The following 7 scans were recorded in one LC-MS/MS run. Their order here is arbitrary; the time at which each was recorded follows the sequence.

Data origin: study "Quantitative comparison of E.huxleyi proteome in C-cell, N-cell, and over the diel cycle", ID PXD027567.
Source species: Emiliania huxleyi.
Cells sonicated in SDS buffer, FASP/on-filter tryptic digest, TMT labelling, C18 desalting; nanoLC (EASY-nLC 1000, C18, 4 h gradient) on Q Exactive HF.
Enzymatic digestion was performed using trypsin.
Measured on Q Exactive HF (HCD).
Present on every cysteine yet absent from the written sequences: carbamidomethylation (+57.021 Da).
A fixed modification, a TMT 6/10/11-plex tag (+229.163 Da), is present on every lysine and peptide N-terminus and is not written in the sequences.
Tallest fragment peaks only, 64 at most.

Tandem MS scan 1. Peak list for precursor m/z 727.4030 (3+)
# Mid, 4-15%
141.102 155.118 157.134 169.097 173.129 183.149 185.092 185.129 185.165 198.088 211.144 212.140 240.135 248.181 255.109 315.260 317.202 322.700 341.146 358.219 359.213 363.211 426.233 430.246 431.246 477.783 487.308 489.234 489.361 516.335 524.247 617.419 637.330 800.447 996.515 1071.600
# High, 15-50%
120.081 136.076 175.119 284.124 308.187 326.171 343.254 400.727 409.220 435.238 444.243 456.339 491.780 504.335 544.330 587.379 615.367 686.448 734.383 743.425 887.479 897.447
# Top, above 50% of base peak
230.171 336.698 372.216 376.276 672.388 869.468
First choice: SGGLAGAGSLAIVYPLDYAR
Reliability: secure, 99%
Labelled peaks: imm Y = 136.076 | y1 = 175.119 | whole tag = 230.171 | b1 = 317.202 | internal PLD = 326.171 | y3 = 409.220 | b3 = 431.246 | internal YPLD = 489.234 | a4 = 516.335 | y4 = 524.247 | b4 = 544.330 | b5 = 615.367 | y5 = 637.330 | b6 = 672.388 | y6 = 734.383 | b7 = 743.425 | b8 = 800.447 | b9-H2O = 869.468 | b9 = 887.479 | y7 = 897.447 | y8 = 996.515 | b11 = 1071.600
RT: 208.7 min

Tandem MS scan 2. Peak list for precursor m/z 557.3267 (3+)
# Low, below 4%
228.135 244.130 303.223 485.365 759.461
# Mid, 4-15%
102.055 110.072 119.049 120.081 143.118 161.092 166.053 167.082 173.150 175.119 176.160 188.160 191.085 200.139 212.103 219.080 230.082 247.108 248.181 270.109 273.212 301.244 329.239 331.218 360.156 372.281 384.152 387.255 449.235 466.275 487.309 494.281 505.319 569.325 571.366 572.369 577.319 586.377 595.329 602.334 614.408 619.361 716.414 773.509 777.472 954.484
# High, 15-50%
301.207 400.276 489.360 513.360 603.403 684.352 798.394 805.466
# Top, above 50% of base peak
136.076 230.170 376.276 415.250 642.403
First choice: ANPGDNVGLNIK
Reliability: secure, 99%
Labelled peaks: whole tag = 230.170 | internal PGD = 270.109 | a1 = 273.212 | b1 = 301.207 | y1 = 376.276 | internal NPGD = 384.152 | y5++ = 387.255 | b2 = 415.250 | y2 = 489.360 | b4 = 569.325 | y3-NH3 = 586.377 | y3 = 603.403 | y10-H2O++ = 619.361 | b5 = 684.352 | y5 = 773.509 | b6 = 798.394 | b8 = 954.484
RT: 115.0 min

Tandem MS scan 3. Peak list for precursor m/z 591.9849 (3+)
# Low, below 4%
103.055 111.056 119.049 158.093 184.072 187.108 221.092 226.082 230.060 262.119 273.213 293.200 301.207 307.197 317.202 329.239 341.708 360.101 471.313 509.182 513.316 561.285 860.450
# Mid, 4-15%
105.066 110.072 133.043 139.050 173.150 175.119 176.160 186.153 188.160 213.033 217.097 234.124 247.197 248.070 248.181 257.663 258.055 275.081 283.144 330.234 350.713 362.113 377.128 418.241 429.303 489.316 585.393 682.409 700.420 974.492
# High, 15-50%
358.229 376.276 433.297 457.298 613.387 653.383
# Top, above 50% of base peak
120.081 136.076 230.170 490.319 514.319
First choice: QVGVSCNFYGGK
Reliability: secure, 99%
Labelled peaks: imm F = 120.081 | imm C(cam) = 133.043 | imm Y = 136.076 | internal VS = 187.108 | internal YG = 221.092 | internal SC-H2O = 230.060 | whole tag = 230.170 | internal NF-CO = 234.124 | internal SC = 248.070 | internal NF = 262.119 | internal CN = 275.081 | a1 = 330.234 | b1 = 358.229 | internal SCN = 362.113 | y1 = 376.276 | a2 = 429.303 | y2 = 433.297 | b2 = 457.298 | y3 = 490.319 | internal SCNF = 509.182 | b3 = 514.319 | a4 = 585.393 | b4 = 613.387 | y4 = 653.383 | b5-H2O = 682.409 | b5 = 700.420 | b6 = 860.450 | b7 = 974.492
RT: 110.2 min

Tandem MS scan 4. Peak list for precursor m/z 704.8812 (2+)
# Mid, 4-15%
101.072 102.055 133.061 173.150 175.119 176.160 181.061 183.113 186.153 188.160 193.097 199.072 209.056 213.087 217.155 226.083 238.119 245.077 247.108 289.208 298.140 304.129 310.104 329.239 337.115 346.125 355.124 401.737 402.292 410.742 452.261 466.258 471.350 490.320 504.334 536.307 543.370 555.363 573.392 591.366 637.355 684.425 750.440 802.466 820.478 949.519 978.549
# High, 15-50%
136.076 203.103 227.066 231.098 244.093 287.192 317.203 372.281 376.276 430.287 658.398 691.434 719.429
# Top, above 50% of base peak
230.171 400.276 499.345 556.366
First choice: GIVGYTEDQVV
Reliability: secure, 99%
Labelled peaks: imm Q = 101.072 | imm E = 102.055 | imm Y = 136.076 | y2 = 217.155 | whole tag = 230.171 | b1 = 287.192 | internal TED = 346.125 | a2 = 372.281 | b2 = 400.276 | a3 = 471.350 | b3 = 499.345 | b4 = 556.366 | a5 = 691.434 | b5 = 719.429 | b6-H2O = 802.466 | b6 = 820.478 | b7 = 949.519
RT: 162.3 min

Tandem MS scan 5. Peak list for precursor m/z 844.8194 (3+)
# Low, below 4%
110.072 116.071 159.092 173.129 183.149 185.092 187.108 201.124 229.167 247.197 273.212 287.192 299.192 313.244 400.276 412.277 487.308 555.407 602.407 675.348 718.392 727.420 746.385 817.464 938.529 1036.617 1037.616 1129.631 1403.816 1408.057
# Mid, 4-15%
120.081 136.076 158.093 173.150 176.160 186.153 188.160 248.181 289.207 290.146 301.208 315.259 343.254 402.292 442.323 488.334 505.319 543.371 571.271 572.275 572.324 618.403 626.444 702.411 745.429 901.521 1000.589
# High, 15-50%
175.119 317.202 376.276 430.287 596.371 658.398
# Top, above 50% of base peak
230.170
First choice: SILDSVGVEPDSEKLEK
Reliability: secure, 99%
Labelled peaks: internal SV = 187.108 | whole tag = 230.170 | a1 = 289.207 | b1 = 317.202 | y1 = 376.276 | a2 = 402.292 | b2-H2O = 412.277 | b2 = 430.287 | y2-H2O = 487.308 | y4++ = 488.334 | y2 = 505.319 | b3 = 543.371 | y6++ = 596.371 | y3 = 618.403 | b4 = 658.398 | y8++ = 702.411 | b5-H2O = 727.420 | b5 = 745.429 | b7 = 901.521 | b8 = 1000.589 | b9 = 1129.631 | y8 = 1403.816
RT: 169.7 min

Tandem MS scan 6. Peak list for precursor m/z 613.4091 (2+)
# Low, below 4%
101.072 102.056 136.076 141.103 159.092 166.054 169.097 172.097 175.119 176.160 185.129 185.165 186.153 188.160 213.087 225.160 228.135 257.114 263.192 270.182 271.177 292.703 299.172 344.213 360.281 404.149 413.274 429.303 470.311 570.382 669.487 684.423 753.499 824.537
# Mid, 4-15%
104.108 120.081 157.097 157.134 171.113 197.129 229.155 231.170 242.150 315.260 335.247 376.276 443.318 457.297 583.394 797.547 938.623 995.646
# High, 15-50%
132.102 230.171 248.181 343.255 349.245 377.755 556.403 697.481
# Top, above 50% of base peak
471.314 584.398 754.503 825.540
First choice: LQIIGAIGVL
Reliability: secure, 99%
Labelled peaks: imm Q = 101.072 | y1 = 132.102 | internal GV = 157.097 | internal AI-CO = 157.134 | internal IG = 171.113 | internal AI = 185.129 | whole tag = 230.171 | y2 = 231.170 | internal QI = 242.150 | y3-H2O = 270.182 | internal GAIG = 299.172 | a1 = 315.260 | b1 = 343.255 | a2 = 443.318 | b2 = 471.314 | a3 = 556.403 | b3 = 584.398 | a4 = 669.487 | b4 = 697.481 | b5 = 754.503 | a6 = 797.547 | b6 = 825.540 | b7 = 938.623 | b8 = 995.646
RT: 238.8 min

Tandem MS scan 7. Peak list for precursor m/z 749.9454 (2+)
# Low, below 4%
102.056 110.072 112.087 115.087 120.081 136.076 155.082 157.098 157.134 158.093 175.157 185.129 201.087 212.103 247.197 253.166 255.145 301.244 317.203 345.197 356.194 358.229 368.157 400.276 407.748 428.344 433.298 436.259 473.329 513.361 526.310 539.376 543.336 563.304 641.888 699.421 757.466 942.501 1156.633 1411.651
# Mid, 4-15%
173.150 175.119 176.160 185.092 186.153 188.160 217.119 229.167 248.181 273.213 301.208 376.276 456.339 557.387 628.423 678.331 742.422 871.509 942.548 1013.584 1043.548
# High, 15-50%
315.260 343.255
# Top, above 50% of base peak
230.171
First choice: LLTAEGGAAIRPT
Reliability: secure, 99%
Labelled peaks: y1-H2O = 102.056 | imm R-NH3 = 112.087 | y2 = 217.119 | whole tag = 230.171 | a1 = 315.260 | b1 = 343.255 | y3-NH3 = 356.194 | a2 = 428.344 | b2 = 456.339 | b3-H2O = 539.376 | b3 = 557.387 | b4 = 628.423 | b11++ = 641.888 | y8 = 742.422 | b5 = 757.466 | b7 = 871.509 | y10 = 942.501 | b8 = 942.548 | b9 = 1013.584 | y11 = 1043.548 | y12 = 1156.633
RT: 121.6 min